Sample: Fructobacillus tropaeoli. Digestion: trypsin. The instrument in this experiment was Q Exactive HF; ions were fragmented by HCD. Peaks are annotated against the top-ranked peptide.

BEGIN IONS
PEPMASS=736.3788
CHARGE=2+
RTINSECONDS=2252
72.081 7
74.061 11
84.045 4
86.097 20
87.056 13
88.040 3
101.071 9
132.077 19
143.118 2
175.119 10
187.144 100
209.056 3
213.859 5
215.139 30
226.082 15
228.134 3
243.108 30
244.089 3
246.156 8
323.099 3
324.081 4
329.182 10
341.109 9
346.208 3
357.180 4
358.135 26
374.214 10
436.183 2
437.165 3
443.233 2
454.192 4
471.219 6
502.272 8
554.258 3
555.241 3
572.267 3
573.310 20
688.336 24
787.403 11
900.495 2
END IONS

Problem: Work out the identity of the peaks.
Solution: 72.081 [imm V], 74.061 [a1], 84.045 [imm Q-NH3], 86.097 [imm L/I], 87.056 [imm N], 88.040 [imm D], 101.071 [imm Q], 175.119 [y1], 187.144 [a2], 215.139 [b2], 228.134 [int. IN], 243.108 [int. NQ], 246.156 [y2], 329.182 [b3], 357.180 [int. QDL], 358.135 [int. NQD], 374.214 [y3], 471.219 [int. INQD], 502.272 [y4], 554.258 [b5-H2O], 555.241 [b5-NH3], 572.267 [b5], 573.310 [y5], 688.336 [y6], 787.403 [y7], 900.495 [y8]

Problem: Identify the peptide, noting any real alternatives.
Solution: TINQDLVDAQQAR
Match confidence: high
Lower-ranked matches: n/a

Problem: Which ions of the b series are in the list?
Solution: b2, b3 and b5.